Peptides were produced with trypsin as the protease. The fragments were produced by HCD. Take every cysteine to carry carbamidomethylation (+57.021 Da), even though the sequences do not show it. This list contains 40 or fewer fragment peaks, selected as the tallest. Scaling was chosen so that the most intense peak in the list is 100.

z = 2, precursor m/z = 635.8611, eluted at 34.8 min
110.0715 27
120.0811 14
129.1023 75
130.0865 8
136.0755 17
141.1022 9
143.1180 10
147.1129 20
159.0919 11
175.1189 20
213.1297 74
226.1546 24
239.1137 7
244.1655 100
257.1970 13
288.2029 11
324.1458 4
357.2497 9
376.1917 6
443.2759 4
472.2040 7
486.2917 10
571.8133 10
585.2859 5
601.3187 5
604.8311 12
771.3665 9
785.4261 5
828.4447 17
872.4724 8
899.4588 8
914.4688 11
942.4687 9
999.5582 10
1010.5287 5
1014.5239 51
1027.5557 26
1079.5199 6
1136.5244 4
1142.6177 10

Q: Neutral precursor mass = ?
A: 1269.708 Da [(m/z − 1.00728) × 2].

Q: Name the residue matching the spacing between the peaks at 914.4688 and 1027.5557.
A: Difference 113.0869, in line with leucine or isoleucine (L/I) (residue mass 113.0841).

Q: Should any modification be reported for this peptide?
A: No modification to report.

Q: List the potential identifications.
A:
* KKWNLDELPK, probability 0.99

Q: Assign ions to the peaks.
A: y1-H2O+ 129.1023, y1-NH3+ 130.0865, y1+ 147.1129, immonium W 159.0919, y2-H2O+ 226.1546, y2+ 244.1655, b2+ 257.1970, y3+ 357.2497, b3+ 443.2759, internal-NLDE 472.2040, y4+ 486.2917, y9++ 571.8133, y5+ 601.3187, b6+ 785.4261, y7+ 828.4447, b7+ 914.4688, a8+ 999.5582, b8-NH3+ 1010.5287, y8+ 1014.5239, b8+ 1027.5557, y9+ 1142.6177

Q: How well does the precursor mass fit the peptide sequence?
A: The computed m/z is 635.8613; the error is therefore -0.4 ppm.

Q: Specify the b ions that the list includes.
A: b2, b3, b6, b7 and b8.

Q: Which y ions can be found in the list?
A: y1, y2, y3, y4, y5, y7, y8 and y9.

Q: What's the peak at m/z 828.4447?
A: Ion y7+ is the peak at m/z 828.4447: the last 7 residues (NLDELPK), charge 1+.